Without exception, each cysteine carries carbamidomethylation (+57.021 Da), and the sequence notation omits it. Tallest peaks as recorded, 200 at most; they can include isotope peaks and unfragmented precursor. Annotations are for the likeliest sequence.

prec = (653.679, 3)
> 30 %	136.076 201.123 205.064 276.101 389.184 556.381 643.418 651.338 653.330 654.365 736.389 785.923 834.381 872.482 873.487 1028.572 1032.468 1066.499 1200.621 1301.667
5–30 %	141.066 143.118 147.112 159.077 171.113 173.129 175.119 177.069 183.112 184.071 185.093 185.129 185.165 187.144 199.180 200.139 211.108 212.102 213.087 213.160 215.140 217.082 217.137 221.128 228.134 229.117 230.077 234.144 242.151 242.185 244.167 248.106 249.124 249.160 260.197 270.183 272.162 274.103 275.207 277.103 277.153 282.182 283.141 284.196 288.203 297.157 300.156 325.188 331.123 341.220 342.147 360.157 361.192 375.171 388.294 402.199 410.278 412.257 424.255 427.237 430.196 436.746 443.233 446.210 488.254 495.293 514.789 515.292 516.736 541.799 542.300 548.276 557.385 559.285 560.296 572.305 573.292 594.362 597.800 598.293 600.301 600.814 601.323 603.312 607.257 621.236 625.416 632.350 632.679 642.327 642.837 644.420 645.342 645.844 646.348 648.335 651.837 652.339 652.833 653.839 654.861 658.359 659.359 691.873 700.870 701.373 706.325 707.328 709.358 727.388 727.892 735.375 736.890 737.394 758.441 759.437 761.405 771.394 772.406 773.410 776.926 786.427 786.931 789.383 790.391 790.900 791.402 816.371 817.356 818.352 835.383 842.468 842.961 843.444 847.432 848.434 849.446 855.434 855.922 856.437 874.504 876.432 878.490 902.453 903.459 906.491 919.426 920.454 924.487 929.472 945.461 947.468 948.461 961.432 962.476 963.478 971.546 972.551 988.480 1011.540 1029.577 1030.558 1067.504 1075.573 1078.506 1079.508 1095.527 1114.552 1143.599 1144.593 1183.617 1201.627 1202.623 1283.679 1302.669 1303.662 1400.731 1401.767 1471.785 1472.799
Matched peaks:
m/z 147.112: y1 +K
m/z 275.207: y2 +K
m/z 388.294: y3 +L
m/z 556.381: y5 +PA
m/z 643.418: y6 +S
m/z 758.441: y7 +D
m/z 872.482: y8 +N
m/z 436.746: y8++
m/z 971.546: y9 +V
m/z 1028.572: y10 +G
m/z 514.789: y10++
m/z 1143.599: y11 +D
m/z 572.305: y11++
m/z 1200.621: y12 +G
m/z 600.814: y12++
m/z 1301.667: y13 +T
m/z 651.338: y13++
m/z 1400.731: y14 +V
m/z 700.870: y14++
m/z 1471.785: y15 +A
m/z 736.389: y15++
m/z 785.923: y16++ +V
m/z 842.468: y17++ +I
m/z 906.491: y19++ +GA
m/z 205.064: b2 +M[+15.9949]G
m/z 276.101: b3 +A
m/z 389.184: b4 +I
m/z 488.254: b5 +V
m/z 559.285: b6 +A
m/z 658.359: b7 +V
m/z 988.480: b11
m/z 270.183: y5-NH3++
m/z 1011.540: y10-NH3
m/z 642.327: y13-H2O++
m/z 691.873: y14-H2O++
m/z 727.388: y15-H2O++
m/z 776.926: y16-H2O++
m/z 141.066: b2-CH4SO
m/z 212.102: b3-CH4SO
m/z 325.188: b4-CH4SO
m/z 424.255: b5-CH4SO
m/z 495.293: b6-CH4SO
m/z 594.362: b7-CH4SO
m/z 177.069: a2
m/z 248.106: a3
m/z 361.192: a4
m/z 143.118: int(VA-CO)
m/z 159.077: int(TG)
m/z 171.113: int(VA)
m/z 173.129: int(VT-CO)
m/z 183.112: int(VT-H2O)
m/z 185.093: int(SP)
m/z 185.129: int(AI)
m/z 185.165: int(IV-CO)
m/z 201.123: int(VT)
m/z 213.160: int(IV)
m/z 230.077: int(ND)
m/z 242.151: int(GAI)
m/z 242.185: int(LK)
m/z 272.162: int(AVT)
m/z 274.103: int(TGD)
m/z 282.182: int(PAL)
m/z 284.196: int(AIV)
m/z 331.123: int(TGDG)
m/z 341.220: int(GAIV)
m/z 410.278: int(PALK)
m/z 277.103: b3 isotope
m/z 515.292: y10++ isotope
m/z 557.385: y5 isotope
m/z 644.420: y6 isotope
m/z 651.837: y13++ isotope
m/z 652.339: y13++ 2nd isotope
m/z 659.359: b7 isotope
m/z 701.373: y14++ isotope
m/z 727.892: y15-H2O++ isotope
m/z 736.890: y15++ isotope
m/z 737.394: y15++ 2nd isotope
m/z 786.427: y16++ isotope
m/z 786.931: y16++ 2nd isotope
m/z 873.487: y8 isotope
m/z 972.551: y9 isotope
m/z 1029.577: y10 isotope
m/z 1144.593: y11 isotope
m/z 1201.627: y12 isotope
m/z 1202.623: y12 2nd isotope
m/z 1302.669: y13 isotope
m/z 1303.662: y13 2nd isotope
m/z 1472.799: y15 isotope
Peptide candidates: {"M[+15.9949]GAIVAVTGDGVNDSPALKK": "99%"}
PTMs: oxidation on M1 | Molecular formula: C83H143N23O29S | Theoretical neutral mass: 1958.0143 Da | Matched intensity: 56%
Apparently also in the isolation window: EVMIQVEEDSK, 2+, precursor 653.81. Ions: b2 229.117, y2 234.144, b3 360.157, y5 607.257, y6 706.325, y7 834.381, y8 947.468, y9 1078.506

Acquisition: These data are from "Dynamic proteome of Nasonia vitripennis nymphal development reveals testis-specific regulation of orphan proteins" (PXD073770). Source species: Nasonia vitripennis. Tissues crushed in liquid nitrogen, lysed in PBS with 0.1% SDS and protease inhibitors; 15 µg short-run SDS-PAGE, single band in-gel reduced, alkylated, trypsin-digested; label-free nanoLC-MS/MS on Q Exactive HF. Proteins were digested with trypsin. Which instrument? Q Exactive HF.